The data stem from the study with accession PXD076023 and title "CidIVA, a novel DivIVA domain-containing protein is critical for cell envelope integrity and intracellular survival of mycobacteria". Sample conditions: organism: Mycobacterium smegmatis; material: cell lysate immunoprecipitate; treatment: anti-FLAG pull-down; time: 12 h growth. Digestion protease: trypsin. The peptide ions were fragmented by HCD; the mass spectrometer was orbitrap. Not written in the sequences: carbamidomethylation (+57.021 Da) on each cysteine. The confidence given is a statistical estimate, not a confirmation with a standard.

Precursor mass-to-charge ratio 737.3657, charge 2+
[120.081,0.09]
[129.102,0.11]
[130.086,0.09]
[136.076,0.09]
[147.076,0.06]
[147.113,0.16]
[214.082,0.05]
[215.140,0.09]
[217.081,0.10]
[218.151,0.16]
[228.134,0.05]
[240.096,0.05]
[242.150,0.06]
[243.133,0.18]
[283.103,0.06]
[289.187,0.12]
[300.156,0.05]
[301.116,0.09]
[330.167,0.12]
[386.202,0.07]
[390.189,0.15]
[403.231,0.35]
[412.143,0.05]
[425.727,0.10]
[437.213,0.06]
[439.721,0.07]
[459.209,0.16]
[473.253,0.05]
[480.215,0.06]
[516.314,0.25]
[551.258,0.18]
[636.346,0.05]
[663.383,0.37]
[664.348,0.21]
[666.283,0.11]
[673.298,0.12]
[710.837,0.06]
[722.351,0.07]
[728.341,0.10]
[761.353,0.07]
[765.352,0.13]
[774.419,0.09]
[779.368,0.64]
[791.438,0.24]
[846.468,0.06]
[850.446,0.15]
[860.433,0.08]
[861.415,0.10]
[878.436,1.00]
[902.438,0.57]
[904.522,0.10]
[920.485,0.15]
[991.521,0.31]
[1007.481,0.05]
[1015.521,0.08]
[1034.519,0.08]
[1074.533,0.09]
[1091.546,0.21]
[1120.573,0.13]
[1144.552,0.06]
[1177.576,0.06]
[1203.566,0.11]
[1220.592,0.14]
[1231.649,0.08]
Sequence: TDIELPWEQTNK
ID confidence: strong
Other possibilities: none close
PTMs: none | Chemical formula: C65H100N16O23 | Precursor mass error: +1.4 ppm | Intensity explained: 15% | Bonds covered: 5 of 11 | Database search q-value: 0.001 | Neutral mass: 1472.717 Da
Fragment assignments: 129.102 y1-H2O, 130.086 y1-NH3, 147.113 y1, 217.081 b2, 330.167 b3, 459.209 b4, 902.438 y7, 1015.521 y8
Probably co-isolated: LGEHNIDVLEGNEQFINAAK/3 at m/z 737.71, with 218.151 y2, 289.187 y3, 300.156 b3, 403.231 y4, 437.213 b4, 516.314 y5, 551.258 b5, 663.383 y6, 779.368 b7, 791.438 y7, 878.436 b8, 920.485 y8, 991.521 b9, 1091.546 y10, 1220.592 y11